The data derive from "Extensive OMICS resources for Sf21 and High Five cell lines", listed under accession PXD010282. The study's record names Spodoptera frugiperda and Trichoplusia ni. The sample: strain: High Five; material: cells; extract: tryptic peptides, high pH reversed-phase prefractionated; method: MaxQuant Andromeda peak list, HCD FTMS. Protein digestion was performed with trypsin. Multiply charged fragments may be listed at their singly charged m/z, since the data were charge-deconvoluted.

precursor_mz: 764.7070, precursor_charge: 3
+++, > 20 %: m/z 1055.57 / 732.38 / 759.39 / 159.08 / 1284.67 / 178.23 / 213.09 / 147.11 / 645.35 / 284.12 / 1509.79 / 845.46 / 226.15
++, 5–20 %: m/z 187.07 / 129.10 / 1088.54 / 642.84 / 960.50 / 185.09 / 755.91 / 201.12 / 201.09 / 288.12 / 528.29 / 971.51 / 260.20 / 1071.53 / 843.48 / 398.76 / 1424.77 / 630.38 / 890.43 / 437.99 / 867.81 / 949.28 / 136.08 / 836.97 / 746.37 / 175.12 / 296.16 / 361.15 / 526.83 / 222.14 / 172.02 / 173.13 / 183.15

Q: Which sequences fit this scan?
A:
1. TGEANM[Oxidation]YPKPVQDLSGWNIR (99%)

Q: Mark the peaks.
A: immonium Y (136.08) | b_2+ (159.08) | y_1+ (175.12) | b_3+ (288.12) | y_11++ (642.84) | y_5+ (645.35) | y_6+ (732.38) | y_7+ (845.46) | y_8+ (960.50) | y_9-NH3+ (1071.53) | y_9+ (1088.54) | y_11+ (1284.67)

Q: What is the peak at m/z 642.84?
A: Ion y_11++ is the peak at m/z 642.84: the last 11 residues (PVQDLSGWNIR), charge 2+.

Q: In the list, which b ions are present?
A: b2 and b3.